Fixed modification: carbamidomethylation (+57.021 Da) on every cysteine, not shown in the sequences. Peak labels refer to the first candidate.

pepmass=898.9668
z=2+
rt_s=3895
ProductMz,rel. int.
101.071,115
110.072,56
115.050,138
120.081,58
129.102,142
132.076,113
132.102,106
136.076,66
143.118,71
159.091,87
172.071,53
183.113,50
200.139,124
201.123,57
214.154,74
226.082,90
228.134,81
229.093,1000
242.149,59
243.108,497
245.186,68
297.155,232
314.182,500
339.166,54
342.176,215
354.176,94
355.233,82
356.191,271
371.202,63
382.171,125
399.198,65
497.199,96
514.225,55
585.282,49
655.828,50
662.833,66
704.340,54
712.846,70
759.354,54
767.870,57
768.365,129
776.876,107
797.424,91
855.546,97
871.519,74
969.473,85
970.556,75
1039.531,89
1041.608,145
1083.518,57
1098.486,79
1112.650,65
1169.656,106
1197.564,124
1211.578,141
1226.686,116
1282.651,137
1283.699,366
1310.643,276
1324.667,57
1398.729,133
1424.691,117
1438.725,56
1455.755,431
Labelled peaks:
| m/z | ion |
|---|---|
| 132.10 | y1+ +L |
| 245.19 | y2+ +I |
| 855.55 | y7+ |
| 970.56 | y8+ +D |
| 1041.61 | y9+ +A |
| 1112.65 | y10+ +A |
| 1169.66 | y11+ +G |
| 1226.69 | y12+ +G |
| 1283.70 | y13+ +G |
| 1398.73 | y14+ +D |
| 1455.76 | y15+ +G |
| 115.05 | b2+ +GG |
| 229.09 | b3+ +N |
| 342.18 | b4+ +I |
| 399.20 | b5+ +G |
| 514.23 | b6+ +D |
| 1098.49 | b13+ |
| 1197.56 | b14+ +V |
| 1310.64 | b15+ +I |
| 655.83 | b15++ |
| 1424.69 | b16+ +N |
| 712.85 | b16++ |
| 776.88 | b17++ +Q |
| 355.23 | y3-H2O+ |
| 1438.73 | y15-NH3+ |
| 382.17 | b5-NH3+ |
| 497.20 | b6-NH3+ |
| 704.34 | b16-NH3++ |
| 767.87 | b17-H2O++ |
| 768.37 | b17-NH3++ |
| 314.18 | a4+ |
| 371.20 | a5+ |
| 1282.65 | a15+ |
| 172.07 | internal-GN |
| 200.14 | internal-NI-CO |
| 214.15 | internal-QI-CO |
| 228.13 | internal-NI |
| 242.15 | internal-QI |
| 243.11 | internal-NQ |
| 356.19 | internal-INQ |
| 101.07 | imm(Q) |
Candidate peptides:
#1 GGNIGDGGGAADRVINQIL 99%
Mods: none | Formula: C74H125N25O27 | Monoisotopic mass: 1795.9177 Da | Mass error: +0.8 ppm | Intensity explained: 77% | From protein: Transitional endoplasmic reticulum ATPase (VCP, P55072) | Residues: 587-605 | Organism: Homo sapiens | Observed mass: 1795.919 Da

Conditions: In terms of species, the sample is from Homo sapiens. Experimental condition: material: ejaculated spermatozoa. Fragmentation type: HCD.